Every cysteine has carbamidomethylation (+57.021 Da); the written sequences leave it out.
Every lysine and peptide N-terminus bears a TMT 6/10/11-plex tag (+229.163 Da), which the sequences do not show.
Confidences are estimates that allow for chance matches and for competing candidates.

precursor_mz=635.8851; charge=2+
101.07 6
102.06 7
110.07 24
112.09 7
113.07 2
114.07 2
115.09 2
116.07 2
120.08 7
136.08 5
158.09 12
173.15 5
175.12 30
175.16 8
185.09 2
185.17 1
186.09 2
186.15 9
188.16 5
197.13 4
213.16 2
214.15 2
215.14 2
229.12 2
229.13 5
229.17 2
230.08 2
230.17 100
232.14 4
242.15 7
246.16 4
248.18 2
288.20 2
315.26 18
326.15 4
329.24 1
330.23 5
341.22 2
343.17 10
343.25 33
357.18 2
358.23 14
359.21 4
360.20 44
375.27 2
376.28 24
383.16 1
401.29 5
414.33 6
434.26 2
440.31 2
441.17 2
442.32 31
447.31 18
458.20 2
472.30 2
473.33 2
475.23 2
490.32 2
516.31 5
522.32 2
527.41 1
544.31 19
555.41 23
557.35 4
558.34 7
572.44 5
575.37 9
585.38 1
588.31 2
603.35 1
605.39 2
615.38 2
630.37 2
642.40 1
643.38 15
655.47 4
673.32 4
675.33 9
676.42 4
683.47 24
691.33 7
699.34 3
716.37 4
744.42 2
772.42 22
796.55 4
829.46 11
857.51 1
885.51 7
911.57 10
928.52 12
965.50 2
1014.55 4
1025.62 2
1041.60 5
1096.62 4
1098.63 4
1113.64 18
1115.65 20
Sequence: LVLQIDNAR
Confidence in the match: tentative, 60%
Alternatives: IVLQIDNAR - tentative, 40%
Mass alone cannot separate the I and L versions.
Assigned peaks, assuming the first: immonium Q at 101.07 | immonium R-NH3 at 112.09 | y1-NH3+ at 158.09 | y1+ at 175.12 | y2-NH3+ at 229.13 | tag ion at 230.17 | y2+ at 246.16 | a1+ at 315.26 | int VLQ at 341.22 | y3-NH3+ at 343.17 | b1+ at 343.25 | int QID at 357.18 | y3+ at 360.20 | a2+ at 414.33 | b2+ at 442.32 | y4-NH3+ at 458.20 | y4+ at 475.23 | a3+ at 527.41 | b3+ at 555.41 | y5+ at 588.31 | a4+ at 655.47 | b4+ at 683.47 | y6-NH3+ at 699.34 | y6+ at 716.37 | b5+ at 796.55 | y7+ at 829.46 | b6+ at 911.57 | y8+ at 928.52 | b7+ at 1025.62

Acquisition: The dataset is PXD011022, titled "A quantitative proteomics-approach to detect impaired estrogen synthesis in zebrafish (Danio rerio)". Sample: Danio rerio. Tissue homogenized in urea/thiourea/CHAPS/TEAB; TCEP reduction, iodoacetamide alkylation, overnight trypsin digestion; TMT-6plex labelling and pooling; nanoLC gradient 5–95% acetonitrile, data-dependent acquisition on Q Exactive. The sample: material: testis; time: 21 days exposure. The enzyme used for digestion was trypsin. MS used: Q Exactive.